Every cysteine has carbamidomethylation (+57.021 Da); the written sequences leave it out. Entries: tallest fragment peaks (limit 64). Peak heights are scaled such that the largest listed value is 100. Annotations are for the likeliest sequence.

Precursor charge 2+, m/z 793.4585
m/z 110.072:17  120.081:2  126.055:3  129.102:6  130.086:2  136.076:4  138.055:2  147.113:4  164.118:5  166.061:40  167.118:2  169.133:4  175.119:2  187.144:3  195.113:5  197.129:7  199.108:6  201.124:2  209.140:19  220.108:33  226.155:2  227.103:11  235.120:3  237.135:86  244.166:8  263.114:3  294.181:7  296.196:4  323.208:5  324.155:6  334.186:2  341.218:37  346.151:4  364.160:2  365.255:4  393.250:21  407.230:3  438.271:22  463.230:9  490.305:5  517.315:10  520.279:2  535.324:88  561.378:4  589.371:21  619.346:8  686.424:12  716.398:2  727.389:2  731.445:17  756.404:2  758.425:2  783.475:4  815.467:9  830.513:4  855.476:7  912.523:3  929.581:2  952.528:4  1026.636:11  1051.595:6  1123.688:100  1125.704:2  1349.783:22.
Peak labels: y1 +K at 147.113, y2 +P at 244.166, y3 +P at 341.218, y4 +P at 438.271, y5 +P at 535.324, y7 +PV at 731.445, y8 +V at 830.513, y9 +V at 929.581, y10 +P at 1026.636, y11 +P at 1123.688, y13 +PE at 1349.783, b2 +VH at 237.135, b3 +P at 334.186, b4 +E at 463.230, b7 +PPV at 756.404, b8 +V at 855.476, b9 +P at 952.528, b10 +V at 1051.595, y1-18 at 129.102, y1-17 at 130.086, y2-18 at 226.155, y3-18 at 323.208, a2 at 209.140, int(PP-28) at 167.118, int(PV-28) at 169.133, int(PP) at 195.113, int(PV) at 197.129, int(PE-28) at 199.108, int(PE) at 227.103, int(HP) at 235.120, int(PPV) at 294.181, int(PVV) at 296.196, int(PEP) at 324.155, int(HPE-18) at 346.151, int(HPE) at 364.160, int(PPVV) at 393.250, int(PPVVP) at 490.305, int(PEPPV) at 520.279, int(PPVVPV) at 589.371, int(PEPPVV) at 619.346, H immonium at 110.072
Sequence: VHPEPPVVPVPPPPK (prob. 99%)
PTMs: none
Theoretical neutral mass: 1584.9028 Da
Mass error: -0.2 ppm
Backbone bonds with an ion: 13 of 14
Order not fixed by the main ion series: V1-H2

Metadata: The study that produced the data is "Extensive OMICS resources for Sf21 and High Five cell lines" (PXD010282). Organisms in this study: Spodoptera frugiperda and Trichoplusia ni. Sample conditions: strain: Sf21; material: cells; extract: tryptic peptides, high pH reversed-phase prefractionated; method: MaxQuant Andromeda peak list, HCD FTMS. Protein cleavage by trypsin. These are deconvoluted peaks, so an ion of higher charge, the precursor included, can appear at its 1+ m/z.